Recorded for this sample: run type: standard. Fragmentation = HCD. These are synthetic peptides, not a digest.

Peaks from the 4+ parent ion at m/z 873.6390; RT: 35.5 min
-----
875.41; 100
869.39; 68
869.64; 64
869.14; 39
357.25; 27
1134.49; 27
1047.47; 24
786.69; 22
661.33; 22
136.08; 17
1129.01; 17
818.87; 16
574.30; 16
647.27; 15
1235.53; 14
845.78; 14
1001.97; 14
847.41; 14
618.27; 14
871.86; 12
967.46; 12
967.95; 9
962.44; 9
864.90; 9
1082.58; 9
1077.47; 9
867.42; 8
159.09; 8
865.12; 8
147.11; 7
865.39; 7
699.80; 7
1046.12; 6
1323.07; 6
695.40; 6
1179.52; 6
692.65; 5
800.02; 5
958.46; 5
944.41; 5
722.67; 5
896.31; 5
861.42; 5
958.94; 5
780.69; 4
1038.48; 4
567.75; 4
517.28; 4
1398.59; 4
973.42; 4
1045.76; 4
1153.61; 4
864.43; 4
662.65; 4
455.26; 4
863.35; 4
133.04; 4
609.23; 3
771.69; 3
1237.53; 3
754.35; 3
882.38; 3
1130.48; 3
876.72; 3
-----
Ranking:
* ASLHVC(+57.02)DGRPPTSEELPSC(+57.02)YTGDDWSGC(+57.02)PLK, 0.99
PTMs: carbamidomethylation on C6, carbamidomethylation on C19 and carbamidomethylation on C28; Elemental formula: C147H223N41O52S3; Calculated monoisotopic mass: 3490.5228 Da; Observed mass: 3490.527 Da
Identified fragments:
| m/z | ion |
|---|---|
| 133.04 | immonium C(cam) |
| 136.08 | immonium Y |
| 147.11 | y1 |
| 159.09 | immonium W |
| 357.25 | y3 |
| 517.28 | y4 |
| 567.75 | y10²⁺ |
| 574.30 | y5 |
| 609.23 | int(PSC(+57.02)YT) |
| 618.27 | y11²⁺ |
| 661.33 | y6 |
| 699.80 | y12²⁺ |
| 754.35 | b14²⁺ |
| 786.69 | b21³⁺ |
| 818.87 | b15²⁺ |
| 847.41 | y7 |
| 863.35 | y15-NH3²⁺ |
| 869.14 | precursor-H2O⁴⁺ |
| 869.39 | precursor-NH3⁴⁺ |
| 869.64 | precursor-NH3⁴⁺ 13C |
| 871.86 | y15²⁺ |
| 875.41 | b16²⁺ |
| 882.38 | b24³⁺ |
| 944.41 | b25³⁺ |
| 958.46 | b18-H2O²⁺ |
| 958.94 | b18-NH3²⁺ |
| 962.44 | y8 |
| 967.46 | b18²⁺ |
| 973.42 | b26³⁺ |
| 1038.48 | b19-H2O²⁺ |
| 1045.76 | b28³⁺ |
| 1047.47 | b19²⁺ |
| 1077.47 | y9 |
| 1129.01 | b20²⁺ |
| 1134.49 | y10 |
| 1179.52 | b21²⁺ |
| 1235.53 | y11 |
| 1323.07 | b24²⁺ |
| 1398.59 | y12 |